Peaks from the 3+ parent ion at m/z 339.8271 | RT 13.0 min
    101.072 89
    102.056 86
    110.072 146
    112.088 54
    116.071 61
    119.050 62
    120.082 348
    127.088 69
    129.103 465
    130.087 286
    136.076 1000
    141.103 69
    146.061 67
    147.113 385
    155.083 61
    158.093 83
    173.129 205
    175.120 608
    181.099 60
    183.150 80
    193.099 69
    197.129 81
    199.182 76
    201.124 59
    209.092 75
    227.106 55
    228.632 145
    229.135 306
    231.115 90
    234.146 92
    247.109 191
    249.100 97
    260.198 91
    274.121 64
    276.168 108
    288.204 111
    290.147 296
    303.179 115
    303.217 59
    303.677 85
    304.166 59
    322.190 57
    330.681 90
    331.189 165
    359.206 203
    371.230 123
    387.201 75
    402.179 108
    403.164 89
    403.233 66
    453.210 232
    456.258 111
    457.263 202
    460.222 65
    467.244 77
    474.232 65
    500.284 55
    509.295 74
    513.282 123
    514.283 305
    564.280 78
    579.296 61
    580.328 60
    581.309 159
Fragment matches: 175.120 -> y1 +R, 290.147 -> y2 +D, 453.210 -> y3 +Y, 227.106 -> y3²⁺, 276.168 -> b2 +KF, 158.093 -> y1-NH3, 460.222 -> b4-H2O, 112.088 -> imm(R-NH3), 120.082 -> imm(F), 136.076 -> imm(Y)
Peptide candidates:
- KFDSSYDR, probability 98%
Modified residues: none
Elemental formula: C44H64N12O16
Precursor error: +3.1 ppm
Explained intensity: 31%
Residues whose order the peaks leave open: K1-F2, D3-S5

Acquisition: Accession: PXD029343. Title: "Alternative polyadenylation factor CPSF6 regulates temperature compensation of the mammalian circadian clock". Sample organism: Homo sapiens. Sample details: strain: U-2 OS; material: cells. The proteins had been digested by trypsin. Fragmentation by HCD; spectra measured on Q Exactive HF.